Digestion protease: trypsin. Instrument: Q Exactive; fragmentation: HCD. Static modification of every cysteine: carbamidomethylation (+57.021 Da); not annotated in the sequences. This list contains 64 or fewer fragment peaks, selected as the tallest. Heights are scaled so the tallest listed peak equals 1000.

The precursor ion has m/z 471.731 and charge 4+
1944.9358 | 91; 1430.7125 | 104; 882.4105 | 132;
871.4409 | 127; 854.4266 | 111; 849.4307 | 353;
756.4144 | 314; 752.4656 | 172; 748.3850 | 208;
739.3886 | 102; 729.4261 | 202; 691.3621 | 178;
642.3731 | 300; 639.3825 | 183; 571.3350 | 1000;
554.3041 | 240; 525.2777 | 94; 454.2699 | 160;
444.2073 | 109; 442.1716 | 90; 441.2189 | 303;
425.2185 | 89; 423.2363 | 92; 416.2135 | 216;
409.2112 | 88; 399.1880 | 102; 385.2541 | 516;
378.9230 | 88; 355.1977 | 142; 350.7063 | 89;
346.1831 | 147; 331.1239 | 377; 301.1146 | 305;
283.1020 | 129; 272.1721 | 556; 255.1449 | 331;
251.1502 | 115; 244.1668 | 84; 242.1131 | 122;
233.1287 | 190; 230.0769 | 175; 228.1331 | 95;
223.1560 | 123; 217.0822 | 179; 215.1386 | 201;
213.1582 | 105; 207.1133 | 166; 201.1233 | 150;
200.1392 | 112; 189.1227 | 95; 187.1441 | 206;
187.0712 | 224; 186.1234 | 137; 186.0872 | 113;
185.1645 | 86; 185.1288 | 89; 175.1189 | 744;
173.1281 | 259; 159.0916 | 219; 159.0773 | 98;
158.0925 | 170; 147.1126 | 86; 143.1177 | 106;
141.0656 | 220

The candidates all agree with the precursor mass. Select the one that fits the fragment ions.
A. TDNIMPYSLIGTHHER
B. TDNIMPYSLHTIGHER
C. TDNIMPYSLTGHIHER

C, i.e. TDNIMPYSLTGHIHER. Tally of matched b and y ions: 8 for A, 8 for B and 12 for C.

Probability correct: 99%
Marked peaks: {"y1-NH3+": 158.0925, "y1+": 175.1189, "b2+": 217.0822, "b3+": 331.1239, "y5++": 346.1831, "y7-H2O++": 416.2135, "y7++": 425.2185, "y3+": 441.2189, "b4+": 444.2073, "y9++": 525.2777, "y4+": 554.3041, "y5+": 691.3621, "y6+": 748.3850, "y7+": 849.4307}